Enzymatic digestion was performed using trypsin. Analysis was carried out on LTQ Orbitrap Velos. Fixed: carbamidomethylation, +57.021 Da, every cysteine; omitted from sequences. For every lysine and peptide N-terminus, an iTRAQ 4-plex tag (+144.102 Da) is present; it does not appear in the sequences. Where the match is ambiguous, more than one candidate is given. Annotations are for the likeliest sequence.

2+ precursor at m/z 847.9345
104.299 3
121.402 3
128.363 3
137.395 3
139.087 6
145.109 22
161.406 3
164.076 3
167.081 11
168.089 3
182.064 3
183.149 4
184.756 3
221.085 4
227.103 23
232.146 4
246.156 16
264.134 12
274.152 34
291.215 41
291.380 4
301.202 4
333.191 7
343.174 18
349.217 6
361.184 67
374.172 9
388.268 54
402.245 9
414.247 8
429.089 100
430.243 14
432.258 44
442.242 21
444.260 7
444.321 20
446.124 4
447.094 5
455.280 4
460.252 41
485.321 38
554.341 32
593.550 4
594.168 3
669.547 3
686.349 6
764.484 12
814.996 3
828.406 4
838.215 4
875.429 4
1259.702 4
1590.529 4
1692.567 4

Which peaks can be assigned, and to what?
291.215 [y1]; 388.268 [y2]; 485.321 [y3]; 274.152 [b1]; 361.184 [b2]; 460.252 [b3]; 686.349 [b5]; 554.341 [y4-H3PO4]; 764.484 [y6-H3PO4]; 343.174 [b2-H2O]; 442.242 [b3-H2O]; 246.156 [a1]; 333.191 [a2]; 432.258 [a3]; 227.103 [internal PE]; 374.172 [internal PEF]; 145.109 [whole tag]

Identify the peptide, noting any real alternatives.
ESVPEFPLS[+79.9663]PPK, 0.99